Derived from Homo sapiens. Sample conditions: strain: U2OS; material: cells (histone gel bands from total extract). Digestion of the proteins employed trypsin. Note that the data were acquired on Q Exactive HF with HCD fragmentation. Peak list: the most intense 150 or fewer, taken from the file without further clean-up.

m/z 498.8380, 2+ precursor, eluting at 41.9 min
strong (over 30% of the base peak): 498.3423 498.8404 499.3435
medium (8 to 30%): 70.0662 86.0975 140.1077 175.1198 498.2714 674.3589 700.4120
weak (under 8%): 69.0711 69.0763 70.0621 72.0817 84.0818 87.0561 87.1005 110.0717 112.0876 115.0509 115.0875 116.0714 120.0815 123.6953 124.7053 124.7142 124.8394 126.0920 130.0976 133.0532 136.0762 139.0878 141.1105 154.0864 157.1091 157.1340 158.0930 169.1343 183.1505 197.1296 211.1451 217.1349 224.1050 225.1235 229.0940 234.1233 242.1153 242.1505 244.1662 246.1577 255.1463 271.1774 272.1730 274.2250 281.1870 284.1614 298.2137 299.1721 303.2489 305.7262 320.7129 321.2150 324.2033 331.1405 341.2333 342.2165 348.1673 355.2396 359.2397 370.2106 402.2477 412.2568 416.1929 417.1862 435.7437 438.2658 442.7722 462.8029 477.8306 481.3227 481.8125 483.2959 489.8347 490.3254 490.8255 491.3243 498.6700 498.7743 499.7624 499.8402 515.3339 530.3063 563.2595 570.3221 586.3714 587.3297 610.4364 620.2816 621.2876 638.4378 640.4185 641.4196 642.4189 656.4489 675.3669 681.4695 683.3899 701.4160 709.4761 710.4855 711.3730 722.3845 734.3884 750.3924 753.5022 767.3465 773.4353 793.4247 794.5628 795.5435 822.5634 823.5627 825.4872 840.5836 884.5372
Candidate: K[Propionyl]LLARALR (high)
PTMs: propionylation on K1
Share of listed intensity explained: 48%
Bonds covered: 6 of 7
Order taken from the database: K1-L2
Identified fragments: [(175.1198, "y1+ +R"), (359.2397, "y3+ +AL"), (515.3339, "y4+ +R"), (586.3714, "y5+ +A"), (298.2137, "b2+ +K[Propionyl]L"), (638.4378, "b5+ +LAR"), (709.4761, "b6+ +A"), (355.2396, "b6++"), (822.5634, "b7+ +L"), (157.1091, "y1-H2O+"), (158.0930, "y1-NH3+"), (271.1774, "y2-NH3+"), (341.2333, "y3-H2O+"), (342.2165, "y3-NH3+"), (281.1870, "b2-NH3+"), (157.1340, "a1+"), (794.5628, "a7+"), (489.8347, "parent-H2O++"), (490.3254, "parent-NH3++"), (498.8404, "parent++"), (86.0975, "Imm-L/I"), (112.0876, "Imm-R-NH3"), (87.1005, "Imm-L/I isotope"), (490.8255, "parent-NH3++ isotope"), (491.3243, "parent-NH3++ 2nd isotope"), (499.3435, "parent++ isotope"), (499.8402, "parent++ 2nd isotope"), (710.4855, "b6+ isotope"), (823.5627, "b7+ isotope")]